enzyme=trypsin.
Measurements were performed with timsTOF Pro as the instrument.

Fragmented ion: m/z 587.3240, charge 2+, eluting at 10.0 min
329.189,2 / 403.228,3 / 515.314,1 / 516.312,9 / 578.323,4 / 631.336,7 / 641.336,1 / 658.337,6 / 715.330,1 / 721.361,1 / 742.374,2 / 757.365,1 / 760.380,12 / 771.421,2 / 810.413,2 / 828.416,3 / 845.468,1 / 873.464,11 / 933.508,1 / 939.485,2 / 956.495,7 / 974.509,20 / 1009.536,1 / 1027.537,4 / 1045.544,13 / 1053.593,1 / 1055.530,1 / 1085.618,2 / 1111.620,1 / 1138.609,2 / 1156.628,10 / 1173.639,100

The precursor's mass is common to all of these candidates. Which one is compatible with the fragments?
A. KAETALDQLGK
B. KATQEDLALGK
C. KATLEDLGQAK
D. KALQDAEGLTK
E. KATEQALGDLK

C, that is, KATLEDLGQAK. Matching b and y ions: 4 for A, 4 for B, 11 for C, 3 for D and 4 for E.

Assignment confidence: 0.99
What each peak is:
m/z 1173.639: precursor
m/z 974.509: y9
m/z 1045.544: y10
m/z 760.380: y7
m/z 873.464: y8
m/z 516.312: y5
m/z 631.336: y6
m/z 956.495: b9
m/z 658.337: b6
m/z 1027.537: b10
m/z 578.323: precursor-H2O^2
m/z 403.228: y4
m/z 742.374: y7-H2O
m/z 771.421: b7